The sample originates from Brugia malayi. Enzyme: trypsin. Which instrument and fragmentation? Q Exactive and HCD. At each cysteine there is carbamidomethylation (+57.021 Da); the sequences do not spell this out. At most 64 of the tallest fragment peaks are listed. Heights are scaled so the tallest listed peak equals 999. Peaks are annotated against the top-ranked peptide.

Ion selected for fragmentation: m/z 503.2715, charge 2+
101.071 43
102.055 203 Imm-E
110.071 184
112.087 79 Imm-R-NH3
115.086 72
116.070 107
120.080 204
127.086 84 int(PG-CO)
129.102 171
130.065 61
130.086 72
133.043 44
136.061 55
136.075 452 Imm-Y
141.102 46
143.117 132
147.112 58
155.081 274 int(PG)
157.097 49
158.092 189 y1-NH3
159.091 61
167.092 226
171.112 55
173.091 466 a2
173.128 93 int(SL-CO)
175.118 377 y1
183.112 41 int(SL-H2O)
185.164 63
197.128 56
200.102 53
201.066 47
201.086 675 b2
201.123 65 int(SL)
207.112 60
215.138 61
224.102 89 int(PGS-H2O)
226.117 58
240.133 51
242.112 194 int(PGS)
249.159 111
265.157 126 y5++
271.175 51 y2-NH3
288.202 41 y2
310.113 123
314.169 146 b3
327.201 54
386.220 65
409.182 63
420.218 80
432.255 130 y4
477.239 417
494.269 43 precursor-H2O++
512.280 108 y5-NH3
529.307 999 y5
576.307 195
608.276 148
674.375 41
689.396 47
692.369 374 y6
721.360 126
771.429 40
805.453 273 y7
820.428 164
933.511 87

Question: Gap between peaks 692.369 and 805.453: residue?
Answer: Between the peaks lies a gap of 113.084, matching leucine or isoleucine (L/I), for which the residue mass is 113.084.

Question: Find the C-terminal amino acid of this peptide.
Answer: Residue: arginine (R).

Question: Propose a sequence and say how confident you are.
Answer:
1) AEIYPGSLR	secure

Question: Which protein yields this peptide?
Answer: Bm2488 (Bm2488, A0A5S6PHK3), residues 285 to 293.

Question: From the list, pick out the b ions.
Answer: b2 and b3.

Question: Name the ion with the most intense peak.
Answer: mz=529.307; ion=y5; description=the last 5 residues (PGSLR), charge 1+